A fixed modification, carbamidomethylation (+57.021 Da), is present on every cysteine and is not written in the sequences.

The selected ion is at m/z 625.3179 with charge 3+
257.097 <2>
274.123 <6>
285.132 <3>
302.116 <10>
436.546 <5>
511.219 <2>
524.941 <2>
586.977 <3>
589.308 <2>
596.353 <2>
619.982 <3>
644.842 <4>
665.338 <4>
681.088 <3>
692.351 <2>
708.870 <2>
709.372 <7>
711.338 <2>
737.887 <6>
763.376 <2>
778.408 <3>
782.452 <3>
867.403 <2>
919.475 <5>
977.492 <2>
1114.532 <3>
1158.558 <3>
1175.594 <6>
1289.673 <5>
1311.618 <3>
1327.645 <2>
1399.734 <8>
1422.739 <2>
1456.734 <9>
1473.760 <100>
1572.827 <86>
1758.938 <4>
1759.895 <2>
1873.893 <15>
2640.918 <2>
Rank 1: N[Deamidated]WVGQIQQHADVHVNK (0.85); NWVGQ[Deamidated]IQQHADVHVNK (0.10)
Formula: C82H124N26O25; Theoretical neutral mass: 1872.9231 Da; Mass error: +4.7 ppm; Explained intensity: 70%; Bonds covered: 8 of 15; Taxon: Phytophthora nicotianae; Observed mass: 1872.932 Da; Order not fixed by the main ion series: H9-D11, V12-K16
Annotation for the first candidate: 596.353: y5, 919.475: y8, 1175.594: y10, 644.842: y11²⁺, 708.870: y12²⁺, 1473.760: y13, 1572.827: y14, 586.977: y15³⁺, 302.116: b2, 1158.558: y10-NH3, 1456.734: y13-NH3, 778.408: y14-NH3²⁺

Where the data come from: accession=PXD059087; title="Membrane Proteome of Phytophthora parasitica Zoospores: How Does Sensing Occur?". Source organism: Phytophthora nicotianae. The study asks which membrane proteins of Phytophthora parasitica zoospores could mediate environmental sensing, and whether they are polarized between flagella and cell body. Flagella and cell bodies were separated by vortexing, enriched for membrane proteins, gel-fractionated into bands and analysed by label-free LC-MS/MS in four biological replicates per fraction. The sample: material: zoospore flagella membrane fraction; time: zoospore stage; medium: V8 liquid medium, then 2% water agar for 7 days, zoospores released in water; extract: membrane-enriched (Mem-PER), SDS-PAGE gel band in-gel tryptic digest. Protein cleavage by trypsin. MS/MS acquired on timsTOF Pro.